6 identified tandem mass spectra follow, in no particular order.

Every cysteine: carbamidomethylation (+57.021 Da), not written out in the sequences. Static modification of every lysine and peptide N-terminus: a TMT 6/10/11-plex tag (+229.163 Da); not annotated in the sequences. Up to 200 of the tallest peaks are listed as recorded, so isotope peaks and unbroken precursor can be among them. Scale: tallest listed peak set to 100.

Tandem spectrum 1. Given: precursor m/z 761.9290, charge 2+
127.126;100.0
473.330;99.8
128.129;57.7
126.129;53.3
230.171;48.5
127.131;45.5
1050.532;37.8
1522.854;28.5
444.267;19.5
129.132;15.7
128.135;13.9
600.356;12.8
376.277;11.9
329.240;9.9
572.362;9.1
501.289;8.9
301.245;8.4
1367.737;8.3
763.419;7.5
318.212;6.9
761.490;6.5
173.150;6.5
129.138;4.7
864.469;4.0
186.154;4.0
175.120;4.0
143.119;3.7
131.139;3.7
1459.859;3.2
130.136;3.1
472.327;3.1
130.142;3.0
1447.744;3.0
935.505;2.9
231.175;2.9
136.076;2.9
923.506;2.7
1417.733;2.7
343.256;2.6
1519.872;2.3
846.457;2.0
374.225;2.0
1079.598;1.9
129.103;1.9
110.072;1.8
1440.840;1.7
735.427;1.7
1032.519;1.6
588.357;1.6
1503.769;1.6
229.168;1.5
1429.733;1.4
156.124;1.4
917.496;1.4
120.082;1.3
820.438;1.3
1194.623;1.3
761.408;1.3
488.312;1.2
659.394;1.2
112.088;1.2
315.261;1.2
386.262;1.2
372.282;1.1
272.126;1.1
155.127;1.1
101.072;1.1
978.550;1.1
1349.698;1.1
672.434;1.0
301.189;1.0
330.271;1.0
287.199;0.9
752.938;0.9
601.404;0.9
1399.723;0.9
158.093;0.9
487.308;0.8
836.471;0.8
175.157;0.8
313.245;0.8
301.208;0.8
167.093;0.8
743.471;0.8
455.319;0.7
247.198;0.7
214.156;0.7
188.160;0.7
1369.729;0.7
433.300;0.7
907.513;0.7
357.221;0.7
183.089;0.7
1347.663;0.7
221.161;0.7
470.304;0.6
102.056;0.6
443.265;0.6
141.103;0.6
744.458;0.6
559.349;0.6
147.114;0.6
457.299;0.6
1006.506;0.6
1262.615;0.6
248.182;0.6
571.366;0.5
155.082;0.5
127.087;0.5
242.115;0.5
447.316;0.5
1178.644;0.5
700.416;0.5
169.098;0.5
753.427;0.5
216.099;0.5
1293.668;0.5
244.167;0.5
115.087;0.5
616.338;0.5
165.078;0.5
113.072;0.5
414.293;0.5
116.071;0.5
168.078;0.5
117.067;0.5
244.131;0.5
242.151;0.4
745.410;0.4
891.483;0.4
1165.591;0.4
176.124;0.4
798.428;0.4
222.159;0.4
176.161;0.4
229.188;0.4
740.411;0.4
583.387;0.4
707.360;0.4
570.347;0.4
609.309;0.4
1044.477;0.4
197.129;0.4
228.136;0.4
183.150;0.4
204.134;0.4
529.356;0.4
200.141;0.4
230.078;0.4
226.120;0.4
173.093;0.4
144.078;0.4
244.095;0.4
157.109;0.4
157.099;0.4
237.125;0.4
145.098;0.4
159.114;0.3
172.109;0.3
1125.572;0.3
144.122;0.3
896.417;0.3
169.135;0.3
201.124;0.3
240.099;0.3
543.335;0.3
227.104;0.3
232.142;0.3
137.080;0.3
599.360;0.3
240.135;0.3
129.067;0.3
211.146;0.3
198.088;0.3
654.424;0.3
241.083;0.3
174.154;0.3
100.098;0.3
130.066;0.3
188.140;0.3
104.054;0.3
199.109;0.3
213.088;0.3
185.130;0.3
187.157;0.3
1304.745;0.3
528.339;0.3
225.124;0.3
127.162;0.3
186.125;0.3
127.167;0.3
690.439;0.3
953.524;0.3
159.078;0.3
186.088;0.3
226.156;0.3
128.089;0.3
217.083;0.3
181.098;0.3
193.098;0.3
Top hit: VDGVYTADPK (very high, 99%)
Formula: C63[13C]8H113N13[15N]2O21 | Precursor mass error: -0.7 ppm | Bond coverage: 8 of 9 | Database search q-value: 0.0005 | From protein: Uridylate kinase (pyrH, Q0KA18) | Stretches of unproven order: Y5-T6
What each peak is: 126.129 reporter ion | 127.126 reporter ion | 127.131 reporter ion | 128.129 reporter ion | 128.135 reporter ion | 129.103 internal GV-CO | 129.132 reporter ion | 129.138 reporter ion | 130.136 reporter ion | 130.142 reporter ion | 131.139 reporter ion | 136.076 immonium Y | 137.080 immonium Y isotope | 145.098 internal TA-CO | 155.082 internal TA-H2O | 157.099 internal GV | 173.093 internal TA | 213.088 internal DP | 230.171 intact tag | 231.175 intact tag isotope | 272.126 internal DGV | 301.245 a1 | 329.240 b1 | 376.277 y1 | 444.267 b2 | 455.319 y2-H2O | 473.330 y2 | 501.289 b3 | 570.347 y3-H2O | 572.362 a4 | 588.357 y3 | 600.356 b4 | 659.394 y4 | 745.410 b5-H2O | 836.471 a6 | 846.457 b6-H2O | 864.469 b6 | 907.513 a7 | 917.496 b7-H2O | 923.506 y6 | 935.505 b7 | 1032.519 b8-H2O | 1050.532 b8 | 1079.598 y8 | 1194.623 y9 | 1522.854 precursor

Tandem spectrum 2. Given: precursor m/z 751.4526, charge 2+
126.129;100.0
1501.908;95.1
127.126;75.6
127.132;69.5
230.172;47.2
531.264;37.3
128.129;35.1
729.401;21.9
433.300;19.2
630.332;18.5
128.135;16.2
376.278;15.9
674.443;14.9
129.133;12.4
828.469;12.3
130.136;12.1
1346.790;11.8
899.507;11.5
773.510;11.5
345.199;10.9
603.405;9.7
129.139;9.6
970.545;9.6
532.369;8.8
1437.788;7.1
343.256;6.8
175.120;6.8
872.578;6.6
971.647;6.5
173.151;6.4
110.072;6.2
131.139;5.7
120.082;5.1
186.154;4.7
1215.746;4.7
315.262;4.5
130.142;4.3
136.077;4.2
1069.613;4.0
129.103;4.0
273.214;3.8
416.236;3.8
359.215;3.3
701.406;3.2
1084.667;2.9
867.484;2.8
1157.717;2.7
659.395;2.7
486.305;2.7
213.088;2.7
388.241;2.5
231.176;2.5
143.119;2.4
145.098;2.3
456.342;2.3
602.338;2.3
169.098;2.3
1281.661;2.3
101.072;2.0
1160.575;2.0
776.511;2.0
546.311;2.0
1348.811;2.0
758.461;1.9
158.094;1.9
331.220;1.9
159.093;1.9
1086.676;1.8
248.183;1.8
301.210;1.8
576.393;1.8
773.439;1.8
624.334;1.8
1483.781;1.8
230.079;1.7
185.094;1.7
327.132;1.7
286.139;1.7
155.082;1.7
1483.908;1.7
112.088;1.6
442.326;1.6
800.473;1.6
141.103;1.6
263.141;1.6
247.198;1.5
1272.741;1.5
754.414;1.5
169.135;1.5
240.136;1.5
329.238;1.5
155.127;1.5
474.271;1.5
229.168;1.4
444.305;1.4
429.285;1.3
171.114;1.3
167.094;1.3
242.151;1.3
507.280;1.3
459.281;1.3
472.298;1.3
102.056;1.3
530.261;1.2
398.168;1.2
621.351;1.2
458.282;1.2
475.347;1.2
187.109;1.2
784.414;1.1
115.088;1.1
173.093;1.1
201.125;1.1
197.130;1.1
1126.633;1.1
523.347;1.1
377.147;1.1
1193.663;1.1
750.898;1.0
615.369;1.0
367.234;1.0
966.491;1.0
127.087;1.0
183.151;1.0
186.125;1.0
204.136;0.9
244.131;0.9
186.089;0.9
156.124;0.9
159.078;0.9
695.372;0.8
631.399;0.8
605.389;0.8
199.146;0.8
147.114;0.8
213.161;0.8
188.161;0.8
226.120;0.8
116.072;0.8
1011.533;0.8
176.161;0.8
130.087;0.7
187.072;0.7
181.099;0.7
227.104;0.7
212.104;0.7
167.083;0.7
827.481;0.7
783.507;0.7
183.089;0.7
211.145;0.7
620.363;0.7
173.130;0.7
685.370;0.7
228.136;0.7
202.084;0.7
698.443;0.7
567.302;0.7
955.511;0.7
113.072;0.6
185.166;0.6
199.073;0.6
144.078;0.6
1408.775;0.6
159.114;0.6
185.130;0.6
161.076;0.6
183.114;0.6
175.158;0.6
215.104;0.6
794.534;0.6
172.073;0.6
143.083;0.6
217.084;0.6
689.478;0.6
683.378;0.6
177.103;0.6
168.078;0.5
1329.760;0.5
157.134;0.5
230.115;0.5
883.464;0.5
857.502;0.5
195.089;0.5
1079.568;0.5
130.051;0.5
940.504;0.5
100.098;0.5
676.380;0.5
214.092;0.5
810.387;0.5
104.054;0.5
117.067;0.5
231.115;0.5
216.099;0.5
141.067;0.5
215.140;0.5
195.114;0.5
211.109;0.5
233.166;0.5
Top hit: DADVVVAAVGK (very high, 99%)
Formula: C61[13C]8H118N14[15N]2O20 | Precursor mass error: -0.7 ppm | Bond coverage: 10 of 10 | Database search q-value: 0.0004 | From protein: Bifunctional protein FolD (folD, Q0KBW5) | Stretches of unproven order: none
What each peak is: 115.088 internal AA-CO | 126.129 reporter ion | 127.126 reporter ion | 127.132 reporter ion | 128.129 reporter ion | 128.135 reporter ion | 129.133 reporter ion | 129.139 reporter ion | 130.136 reporter ion | 130.142 reporter ion | 131.139 reporter ion | 143.083 internal AA | 143.119 internal VA-CO | 159.078 internal AD-CO | 171.114 internal VA | 187.072 internal AD | 187.109 internal DV-CO | 199.146 internal VV | 215.104 internal DV | 228.136 internal AVG | 230.172 intact tag | 231.176 intact tag isotope | 242.151 internal VAA | 286.139 internal ADV | 345.199 b1 | 376.278 y1 | 388.241 a2 | 416.236 b2 | 433.300 y2 | 531.264 b3 | 532.369 y3 | 602.338 a4 | 603.405 y4 | 630.332 b4 | 674.443 y5 | 701.406 a5 | 729.401 b5 | 773.510 y6 | 800.473 a6 | 828.469 b6 | 872.578 y7 | 899.507 b7 | 970.545 b8 | 971.647 y8 | 1069.613 b9 | 1086.676 y9 | 1126.633 b10 | 1157.717 y10 | 1501.908 precursor

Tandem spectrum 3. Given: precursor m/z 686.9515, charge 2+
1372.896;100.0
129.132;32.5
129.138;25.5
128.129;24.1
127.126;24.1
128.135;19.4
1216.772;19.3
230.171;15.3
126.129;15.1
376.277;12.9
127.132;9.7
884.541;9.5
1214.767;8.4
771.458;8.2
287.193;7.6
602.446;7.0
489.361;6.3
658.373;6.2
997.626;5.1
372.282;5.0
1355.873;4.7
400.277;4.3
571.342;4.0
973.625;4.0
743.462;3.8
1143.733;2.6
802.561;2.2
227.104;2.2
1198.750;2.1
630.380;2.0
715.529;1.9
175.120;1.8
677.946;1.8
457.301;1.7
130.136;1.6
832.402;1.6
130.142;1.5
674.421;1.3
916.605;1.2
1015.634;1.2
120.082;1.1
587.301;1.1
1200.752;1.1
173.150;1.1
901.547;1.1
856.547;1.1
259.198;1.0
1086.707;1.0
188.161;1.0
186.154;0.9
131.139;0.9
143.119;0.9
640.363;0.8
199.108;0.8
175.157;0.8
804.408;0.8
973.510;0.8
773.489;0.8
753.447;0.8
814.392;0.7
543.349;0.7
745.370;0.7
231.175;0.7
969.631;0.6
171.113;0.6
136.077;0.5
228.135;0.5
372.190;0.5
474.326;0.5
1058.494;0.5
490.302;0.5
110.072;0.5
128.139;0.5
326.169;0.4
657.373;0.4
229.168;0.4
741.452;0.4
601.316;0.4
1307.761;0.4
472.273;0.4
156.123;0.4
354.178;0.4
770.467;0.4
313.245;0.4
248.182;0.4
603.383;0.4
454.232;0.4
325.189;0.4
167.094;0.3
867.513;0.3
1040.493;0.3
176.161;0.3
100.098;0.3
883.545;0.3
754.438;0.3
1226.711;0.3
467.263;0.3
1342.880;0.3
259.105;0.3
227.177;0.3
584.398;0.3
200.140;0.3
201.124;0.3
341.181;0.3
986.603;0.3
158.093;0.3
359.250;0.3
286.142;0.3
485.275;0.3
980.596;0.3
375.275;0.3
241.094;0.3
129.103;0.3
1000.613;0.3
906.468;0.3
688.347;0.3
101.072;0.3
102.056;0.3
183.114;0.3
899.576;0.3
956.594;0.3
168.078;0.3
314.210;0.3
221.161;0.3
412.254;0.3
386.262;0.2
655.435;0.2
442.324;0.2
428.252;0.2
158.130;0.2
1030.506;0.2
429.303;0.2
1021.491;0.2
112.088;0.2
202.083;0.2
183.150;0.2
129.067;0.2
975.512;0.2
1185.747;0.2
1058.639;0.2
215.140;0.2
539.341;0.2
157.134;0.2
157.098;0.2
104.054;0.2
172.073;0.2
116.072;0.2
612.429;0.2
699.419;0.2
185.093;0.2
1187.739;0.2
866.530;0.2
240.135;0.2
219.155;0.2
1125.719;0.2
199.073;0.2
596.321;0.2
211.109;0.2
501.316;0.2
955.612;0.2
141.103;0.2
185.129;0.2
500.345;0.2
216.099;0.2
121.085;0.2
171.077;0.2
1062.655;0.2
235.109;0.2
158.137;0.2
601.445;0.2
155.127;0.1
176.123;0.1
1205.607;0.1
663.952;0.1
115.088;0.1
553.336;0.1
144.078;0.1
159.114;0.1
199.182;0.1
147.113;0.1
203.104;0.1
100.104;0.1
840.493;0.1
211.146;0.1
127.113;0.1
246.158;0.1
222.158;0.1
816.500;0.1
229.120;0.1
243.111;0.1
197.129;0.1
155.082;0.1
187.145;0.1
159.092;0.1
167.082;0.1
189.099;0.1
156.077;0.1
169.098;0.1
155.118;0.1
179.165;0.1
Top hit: GIGNSILIK (very high, 99%)
Formula: C57[13C]8H115N13[15N]2O16 | Precursor mass error: +2.1 ppm | Bond coverage: 8 of 8 | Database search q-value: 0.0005 | From protein: Enolase (eno, Q0KCE2) | Stretches of unproven order: none
What each peak is: 126.129 reporter ion | 127.126 reporter ion | 127.132 reporter ion | 128.129 reporter ion | 128.135 reporter ion | 128.139 reporter ion | 129.132 reporter ion | 129.138 reporter ion | 130.136 reporter ion | 130.142 reporter ion | 131.139 reporter ion | 230.171 intact tag | 231.175 intact tag isotope | 241.094 internal GNS-H2O | 259.105 internal GNS | 259.198 a1 | 287.193 b1 | 314.210 internal SIL | 359.250 y1-NH3 | 372.190 internal IGNS | 372.282 a2 | 376.277 y1 | 400.277 b2 | 428.252 internal NSIL | 429.303 a3 | 457.301 b3 | 489.361 y2 | 543.349 a4 | 553.336 b4-H2O | 571.342 b4 | 602.446 y3 | 630.380 a5 | 640.363 b5-H2O | 658.373 b5 | 677.946 precursor-H2O++ | 715.529 y4 | 743.462 a6 | 753.447 b6-H2O | 754.438 b6-NH3 | 771.458 b6 | 802.561 y5 | 856.547 a7 | 866.530 b7-H2O | 867.513 b7-NH3 | 884.541 b7 | 899.576 y6-NH3 | 916.605 y6 | 955.612 y7-H2O | 956.594 y7-NH3 | 969.631 a8 | 973.625 y7 | 980.596 b8-NH3 | 997.626 b8 | 1086.707 y8 | 1372.896 precursor

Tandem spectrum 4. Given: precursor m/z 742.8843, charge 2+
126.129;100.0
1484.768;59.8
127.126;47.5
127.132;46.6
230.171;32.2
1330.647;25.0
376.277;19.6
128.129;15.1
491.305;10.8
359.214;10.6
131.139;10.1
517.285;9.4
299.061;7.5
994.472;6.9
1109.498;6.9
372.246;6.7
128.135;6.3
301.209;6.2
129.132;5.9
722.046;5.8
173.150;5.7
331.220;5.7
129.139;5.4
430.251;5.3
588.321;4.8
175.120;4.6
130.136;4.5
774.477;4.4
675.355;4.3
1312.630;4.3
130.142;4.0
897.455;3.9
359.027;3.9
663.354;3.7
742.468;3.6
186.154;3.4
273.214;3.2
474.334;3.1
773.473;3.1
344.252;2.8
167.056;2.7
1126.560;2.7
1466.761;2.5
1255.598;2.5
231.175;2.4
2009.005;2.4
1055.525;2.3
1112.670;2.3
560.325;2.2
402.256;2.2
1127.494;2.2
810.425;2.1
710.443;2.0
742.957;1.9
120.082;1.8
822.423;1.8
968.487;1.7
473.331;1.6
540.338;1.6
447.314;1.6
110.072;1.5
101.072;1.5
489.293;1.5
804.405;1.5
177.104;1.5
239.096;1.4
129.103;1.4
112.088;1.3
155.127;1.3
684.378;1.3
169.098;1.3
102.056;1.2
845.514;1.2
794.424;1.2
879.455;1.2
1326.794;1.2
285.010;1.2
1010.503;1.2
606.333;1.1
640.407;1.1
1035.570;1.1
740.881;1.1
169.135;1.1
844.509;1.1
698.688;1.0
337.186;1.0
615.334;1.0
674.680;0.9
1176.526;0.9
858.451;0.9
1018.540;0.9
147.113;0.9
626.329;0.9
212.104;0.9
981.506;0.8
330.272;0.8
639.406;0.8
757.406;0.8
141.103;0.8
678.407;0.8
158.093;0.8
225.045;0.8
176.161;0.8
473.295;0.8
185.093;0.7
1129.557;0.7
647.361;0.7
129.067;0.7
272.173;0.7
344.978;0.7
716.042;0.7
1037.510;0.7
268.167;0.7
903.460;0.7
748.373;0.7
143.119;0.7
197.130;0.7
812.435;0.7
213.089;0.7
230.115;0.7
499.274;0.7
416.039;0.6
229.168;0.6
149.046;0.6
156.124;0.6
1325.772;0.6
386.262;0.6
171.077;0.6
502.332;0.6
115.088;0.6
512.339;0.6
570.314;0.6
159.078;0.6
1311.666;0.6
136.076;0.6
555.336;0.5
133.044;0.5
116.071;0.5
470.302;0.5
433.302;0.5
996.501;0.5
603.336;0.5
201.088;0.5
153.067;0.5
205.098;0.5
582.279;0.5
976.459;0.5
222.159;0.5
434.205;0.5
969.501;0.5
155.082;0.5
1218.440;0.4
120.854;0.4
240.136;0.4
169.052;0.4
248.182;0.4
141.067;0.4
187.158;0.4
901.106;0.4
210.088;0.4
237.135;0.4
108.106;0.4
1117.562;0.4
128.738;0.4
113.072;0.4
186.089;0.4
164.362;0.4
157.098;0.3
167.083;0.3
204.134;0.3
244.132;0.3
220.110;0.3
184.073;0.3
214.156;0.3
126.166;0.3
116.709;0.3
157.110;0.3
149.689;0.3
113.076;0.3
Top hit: EASASFGDDK (very high, 99%)
Formula: C58[13C]8H103N13[15N]2O23 | Precursor mass error: -1.3 ppm | Bond coverage: 9 of 9 | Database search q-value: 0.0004 | Stretches of unproven order: none
What each peak is: 102.056 immonium E | 120.082 immonium F | 126.129 reporter ion | 127.126 reporter ion | 127.132 reporter ion | 128.129 reporter ion | 128.135 reporter ion | 129.132 reporter ion | 129.139 reporter ion | 130.136 reporter ion | 130.142 reporter ion | 131.139 reporter ion | 212.104 internal ASA-H2O | 230.115 internal ASA | 230.171 intact tag | 231.175 intact tag isotope | 331.220 a1 | 359.214 b1 | 376.277 y1 | 402.256 a2 | 430.251 b2 | 473.295 y2-H2O | 489.293 a3 | 491.305 y2 | 499.274 b3-H2O | 517.285 b3 | 560.325 a4 | 570.314 b4-H2O | 588.321 b4 | 606.333 y3 | 647.361 a5 | 663.354 y4 | 675.355 b5 | 794.424 a6 | 804.405 b6-H2O | 810.425 y5 | 822.423 b6 | 897.455 y6 | 968.487 y7 | 976.459 b8-H2O | 994.472 b8 | 1037.510 y8-H2O | 1055.525 y8 | 1109.498 b9 | 1126.560 y9 | 1484.768 precursor

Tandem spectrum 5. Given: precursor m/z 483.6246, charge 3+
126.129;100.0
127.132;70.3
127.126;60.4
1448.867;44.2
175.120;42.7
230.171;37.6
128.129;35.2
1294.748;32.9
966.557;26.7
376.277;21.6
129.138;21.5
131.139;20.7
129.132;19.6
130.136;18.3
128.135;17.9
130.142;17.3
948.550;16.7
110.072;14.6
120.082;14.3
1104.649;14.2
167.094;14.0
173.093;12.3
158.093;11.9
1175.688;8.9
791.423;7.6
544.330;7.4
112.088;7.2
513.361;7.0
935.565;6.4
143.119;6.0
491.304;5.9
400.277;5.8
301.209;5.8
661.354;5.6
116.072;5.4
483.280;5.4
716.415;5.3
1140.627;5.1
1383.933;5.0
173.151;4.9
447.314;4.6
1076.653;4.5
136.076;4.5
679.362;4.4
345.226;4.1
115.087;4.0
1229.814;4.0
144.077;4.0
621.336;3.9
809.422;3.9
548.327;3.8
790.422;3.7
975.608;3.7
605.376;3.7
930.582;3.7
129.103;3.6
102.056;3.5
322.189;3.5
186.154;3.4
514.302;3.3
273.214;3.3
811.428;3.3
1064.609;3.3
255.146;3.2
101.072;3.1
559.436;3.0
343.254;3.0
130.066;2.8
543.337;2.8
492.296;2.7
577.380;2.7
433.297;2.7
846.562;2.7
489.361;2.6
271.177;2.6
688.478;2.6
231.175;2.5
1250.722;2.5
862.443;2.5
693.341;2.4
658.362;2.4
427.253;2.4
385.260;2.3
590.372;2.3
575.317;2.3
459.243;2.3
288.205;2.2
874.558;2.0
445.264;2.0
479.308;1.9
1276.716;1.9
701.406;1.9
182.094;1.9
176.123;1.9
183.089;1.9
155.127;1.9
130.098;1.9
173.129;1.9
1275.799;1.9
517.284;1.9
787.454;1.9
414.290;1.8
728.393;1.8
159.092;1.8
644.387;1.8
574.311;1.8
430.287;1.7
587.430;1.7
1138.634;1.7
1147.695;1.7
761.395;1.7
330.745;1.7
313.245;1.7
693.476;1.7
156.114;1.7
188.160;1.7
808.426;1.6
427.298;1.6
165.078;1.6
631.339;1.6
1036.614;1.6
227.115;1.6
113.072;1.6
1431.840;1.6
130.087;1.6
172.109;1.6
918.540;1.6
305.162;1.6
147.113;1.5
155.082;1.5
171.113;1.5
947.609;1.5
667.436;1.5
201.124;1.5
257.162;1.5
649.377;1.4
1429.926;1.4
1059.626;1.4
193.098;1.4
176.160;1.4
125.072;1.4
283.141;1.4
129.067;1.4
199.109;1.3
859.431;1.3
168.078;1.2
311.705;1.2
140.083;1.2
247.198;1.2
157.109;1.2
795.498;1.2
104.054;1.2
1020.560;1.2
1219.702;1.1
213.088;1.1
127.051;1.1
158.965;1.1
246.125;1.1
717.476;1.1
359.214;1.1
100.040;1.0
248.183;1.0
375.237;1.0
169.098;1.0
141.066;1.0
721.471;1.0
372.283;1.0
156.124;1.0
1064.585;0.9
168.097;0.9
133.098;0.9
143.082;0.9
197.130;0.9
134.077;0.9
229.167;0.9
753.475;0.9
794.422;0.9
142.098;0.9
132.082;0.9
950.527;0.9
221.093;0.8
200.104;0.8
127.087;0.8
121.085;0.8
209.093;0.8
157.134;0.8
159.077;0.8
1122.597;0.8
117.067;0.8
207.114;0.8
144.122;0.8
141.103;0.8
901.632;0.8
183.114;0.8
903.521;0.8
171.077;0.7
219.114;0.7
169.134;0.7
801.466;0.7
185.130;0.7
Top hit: KTWTEAVR (very high, 99%)
Formula: C60[13C]8H111N15[15N]2O17 | Precursor mass error: -2.3 ppm | Bond coverage: 7 of 7 | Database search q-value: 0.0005 | From protein: O-linked N-acetylglucosamine transferase OGT (H16_A0376, Q0KEP5) | Stretches of unproven order: none
What each peak is: 102.056 immonium E | 112.088 immonium R-NH3 | 126.129 reporter ion | 127.126 reporter ion | 127.132 reporter ion | 128.129 reporter ion | 128.135 reporter ion | 129.132 reporter ion | 129.138 reporter ion | 130.136 reporter ion | 130.142 reporter ion | 131.139 reporter ion | 157.109 y1-H2O | 158.093 y1-NH3 | 159.092 immonium W | 175.120 y1 | 176.123 y1 isotope | 230.171 intact tag | 231.175 intact tag isotope | 257.162 y2-NH3 | 345.226 y3 | 559.436 a1 | 575.317 y5 | 587.430 b1 | 688.478 b2 | 761.395 y6 | 846.562 a3 | 862.443 y7 | 874.558 b3 | 947.609 a4 | 975.608 b4 | 1076.653 a5 | 1104.649 b5 | 1147.695 a6 | 1175.688 b6 | 1448.867 precursor

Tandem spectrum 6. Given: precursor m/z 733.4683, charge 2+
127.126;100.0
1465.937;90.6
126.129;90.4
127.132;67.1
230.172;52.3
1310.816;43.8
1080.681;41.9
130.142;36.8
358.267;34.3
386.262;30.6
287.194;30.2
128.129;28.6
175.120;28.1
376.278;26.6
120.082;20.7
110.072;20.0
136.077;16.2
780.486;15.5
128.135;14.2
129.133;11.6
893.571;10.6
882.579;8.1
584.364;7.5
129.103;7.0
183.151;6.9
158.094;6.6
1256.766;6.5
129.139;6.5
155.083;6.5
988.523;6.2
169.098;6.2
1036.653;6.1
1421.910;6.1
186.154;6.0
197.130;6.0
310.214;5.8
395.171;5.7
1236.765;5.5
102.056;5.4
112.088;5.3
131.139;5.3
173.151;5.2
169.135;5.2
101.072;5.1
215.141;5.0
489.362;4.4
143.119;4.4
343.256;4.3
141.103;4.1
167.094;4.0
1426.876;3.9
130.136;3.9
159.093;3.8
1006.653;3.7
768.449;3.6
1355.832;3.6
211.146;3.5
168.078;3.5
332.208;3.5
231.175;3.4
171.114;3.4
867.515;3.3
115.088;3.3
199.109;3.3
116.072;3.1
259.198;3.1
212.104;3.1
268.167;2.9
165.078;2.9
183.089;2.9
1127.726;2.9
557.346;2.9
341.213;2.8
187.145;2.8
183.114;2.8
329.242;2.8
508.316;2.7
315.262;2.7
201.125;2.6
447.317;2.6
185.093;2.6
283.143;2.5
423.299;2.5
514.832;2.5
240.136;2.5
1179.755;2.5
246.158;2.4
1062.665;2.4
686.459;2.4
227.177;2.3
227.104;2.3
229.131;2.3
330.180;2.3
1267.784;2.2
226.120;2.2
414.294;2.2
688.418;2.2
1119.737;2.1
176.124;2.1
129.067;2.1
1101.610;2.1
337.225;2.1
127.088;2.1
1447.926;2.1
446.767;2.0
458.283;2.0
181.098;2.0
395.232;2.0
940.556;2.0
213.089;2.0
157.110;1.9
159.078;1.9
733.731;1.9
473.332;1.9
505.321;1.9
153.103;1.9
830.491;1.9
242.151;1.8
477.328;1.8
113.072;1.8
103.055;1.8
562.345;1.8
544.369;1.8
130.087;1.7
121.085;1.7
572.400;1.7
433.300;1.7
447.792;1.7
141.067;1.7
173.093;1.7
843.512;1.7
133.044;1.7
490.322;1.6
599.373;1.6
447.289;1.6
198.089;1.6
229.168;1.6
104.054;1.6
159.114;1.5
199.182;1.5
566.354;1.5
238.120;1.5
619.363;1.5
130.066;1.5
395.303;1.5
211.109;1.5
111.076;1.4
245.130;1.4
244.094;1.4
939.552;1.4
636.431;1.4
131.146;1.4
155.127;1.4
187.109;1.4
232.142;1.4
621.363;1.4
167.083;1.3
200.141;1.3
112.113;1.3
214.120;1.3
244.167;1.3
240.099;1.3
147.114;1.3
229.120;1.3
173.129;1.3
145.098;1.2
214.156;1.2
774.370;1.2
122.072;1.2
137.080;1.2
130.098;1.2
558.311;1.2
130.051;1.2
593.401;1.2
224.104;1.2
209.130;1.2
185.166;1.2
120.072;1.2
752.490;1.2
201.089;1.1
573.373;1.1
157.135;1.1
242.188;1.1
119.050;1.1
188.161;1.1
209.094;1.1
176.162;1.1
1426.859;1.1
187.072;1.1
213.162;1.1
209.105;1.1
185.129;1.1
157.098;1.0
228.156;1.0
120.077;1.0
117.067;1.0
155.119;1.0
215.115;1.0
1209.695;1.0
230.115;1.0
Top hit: GVPTPVLILTAR (very high, 99%)
Formula: C65[13C]4H121N16[15N]O17 | Precursor mass error: -0.7 ppm | Bond coverage: 9 of 11 | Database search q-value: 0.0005 | From protein: Response regulator transcription factor (H16_B2563, Q0JY29) | Stretches of unproven order: P3-T4, P5-V6
What each peak is: 112.088 immonium R-NH3 | 126.129 reporter ion | 127.126 reporter ion | 127.132 reporter ion | 128.129 reporter ion | 128.135 reporter ion | 129.133 reporter ion | 129.139 reporter ion | 130.136 reporter ion | 130.142 reporter ion | 131.139 reporter ion | 131.146 reporter ion | 157.110 y1-H2O | 158.094 y1-NH3 | 175.120 y1 | 176.124 y1 isotope | 229.131 y2-NH3 | 230.172 intact tag | 231.175 intact tag isotope | 246.158 y2 | 259.198 a1 | 287.194 b1 | 310.214 internal PVL | 330.180 y3-NH3 | 358.267 a2 | 386.262 b2 | 395.232 internal VPTP | 423.299 internal PVLI | 508.316 internal PTPVL | 566.354 b4-H2O | 573.373 y5 | 584.364 b4 | 686.459 y6 | 752.490 a6 | 780.486 b6 | 882.579 y8 | 893.571 b7 | 1006.653 b8 | 1062.665 y10-H2O | 1080.681 y10 | 1119.737 b9 | 1179.755 y11 | 1465.937 precursor

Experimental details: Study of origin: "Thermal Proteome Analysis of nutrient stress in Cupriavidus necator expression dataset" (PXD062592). The biological material was derived from Cupriavidus necator H16. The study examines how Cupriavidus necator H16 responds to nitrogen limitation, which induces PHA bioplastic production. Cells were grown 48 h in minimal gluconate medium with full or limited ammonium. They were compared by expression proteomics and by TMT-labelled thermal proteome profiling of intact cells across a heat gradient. The protease here was trypsin. Instrument used: Q Exactive. The software merged each recognised isotope cluster into one peak at charge 1.